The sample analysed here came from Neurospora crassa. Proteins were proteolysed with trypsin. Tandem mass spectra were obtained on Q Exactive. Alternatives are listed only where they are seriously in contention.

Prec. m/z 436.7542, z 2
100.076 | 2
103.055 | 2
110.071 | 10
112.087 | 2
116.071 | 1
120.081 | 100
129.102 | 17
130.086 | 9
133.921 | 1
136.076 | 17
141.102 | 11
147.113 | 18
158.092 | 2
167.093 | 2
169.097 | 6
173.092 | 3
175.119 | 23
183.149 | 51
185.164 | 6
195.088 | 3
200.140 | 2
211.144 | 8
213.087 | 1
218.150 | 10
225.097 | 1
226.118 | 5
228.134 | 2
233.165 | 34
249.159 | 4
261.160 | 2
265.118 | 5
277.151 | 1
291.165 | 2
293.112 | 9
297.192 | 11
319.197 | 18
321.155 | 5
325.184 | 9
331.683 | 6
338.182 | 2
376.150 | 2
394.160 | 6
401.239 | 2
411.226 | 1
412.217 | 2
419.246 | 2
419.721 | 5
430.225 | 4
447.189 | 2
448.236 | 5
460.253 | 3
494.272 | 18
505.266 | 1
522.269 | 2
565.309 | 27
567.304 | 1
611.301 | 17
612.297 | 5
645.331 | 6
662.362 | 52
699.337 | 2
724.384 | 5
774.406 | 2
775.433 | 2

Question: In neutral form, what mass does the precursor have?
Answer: Using (m/z − 1.00728) × 2, the mass is 871.494 Da.

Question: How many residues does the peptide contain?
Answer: It contains 8 residues.

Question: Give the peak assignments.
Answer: y6 = 662.362, a2 = 183.149, y5 = 565.309, y1 = 175.119, y4 = 494.272, imm. Y = 136.076, internal-PAGV = 325.184, b2 = 211.144, y6++ = 331.683, y6-NH3 = 645.331, y2-NH3 = 321.155, internal-PAG = 226.118, y1-NH3 = 158.092, y2 = 338.182, imm. R-NH3 = 112.087, internal-AGV = 228.134

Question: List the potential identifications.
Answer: PLPAGVYR (prob. 99%)

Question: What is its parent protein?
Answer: Methionine synthase (NCU10020, Q7S0I6), residues 2 to 9.

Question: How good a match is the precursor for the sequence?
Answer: The calculated m/z equals 436.7531; accordingly, the error equals +2.6 ppm.

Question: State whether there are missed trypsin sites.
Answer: None.